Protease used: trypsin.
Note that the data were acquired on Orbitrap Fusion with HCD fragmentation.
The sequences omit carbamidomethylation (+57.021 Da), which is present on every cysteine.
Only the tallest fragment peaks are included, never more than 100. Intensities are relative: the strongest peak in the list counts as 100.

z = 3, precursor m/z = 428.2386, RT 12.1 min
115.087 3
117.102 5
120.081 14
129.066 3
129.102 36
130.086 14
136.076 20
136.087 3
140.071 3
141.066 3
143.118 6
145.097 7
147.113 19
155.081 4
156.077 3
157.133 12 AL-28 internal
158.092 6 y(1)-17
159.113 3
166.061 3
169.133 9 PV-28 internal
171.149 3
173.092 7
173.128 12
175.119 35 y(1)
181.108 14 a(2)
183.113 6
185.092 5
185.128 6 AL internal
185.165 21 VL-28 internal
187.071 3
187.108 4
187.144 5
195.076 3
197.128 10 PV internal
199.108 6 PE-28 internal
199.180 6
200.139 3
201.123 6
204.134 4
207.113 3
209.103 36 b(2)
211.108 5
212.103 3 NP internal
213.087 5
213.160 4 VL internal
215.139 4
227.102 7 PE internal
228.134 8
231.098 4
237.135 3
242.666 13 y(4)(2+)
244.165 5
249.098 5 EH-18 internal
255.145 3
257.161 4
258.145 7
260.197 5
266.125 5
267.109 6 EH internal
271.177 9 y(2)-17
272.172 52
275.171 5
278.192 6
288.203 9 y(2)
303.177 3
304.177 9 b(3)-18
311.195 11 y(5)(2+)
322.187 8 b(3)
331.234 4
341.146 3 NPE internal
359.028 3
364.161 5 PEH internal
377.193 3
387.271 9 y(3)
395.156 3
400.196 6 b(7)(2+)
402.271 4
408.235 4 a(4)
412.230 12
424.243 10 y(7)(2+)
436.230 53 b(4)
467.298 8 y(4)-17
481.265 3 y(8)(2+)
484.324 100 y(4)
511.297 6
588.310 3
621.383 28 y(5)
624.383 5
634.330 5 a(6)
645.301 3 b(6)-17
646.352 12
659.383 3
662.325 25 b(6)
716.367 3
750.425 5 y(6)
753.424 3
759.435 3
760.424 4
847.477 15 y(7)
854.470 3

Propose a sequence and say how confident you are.
HALNPEHPVLR
Probability: 99%
Alternatives: n/a
Another precursor seems to contribute: VQEATELVHQK (3+, m/z 427.90): y(1) (147.113), b(2) (228.134), y(2) (275.171), y(3) (412.230), y(4) (511.297), y(5) (624.383), y(6) (753.424), y(7) (854.470)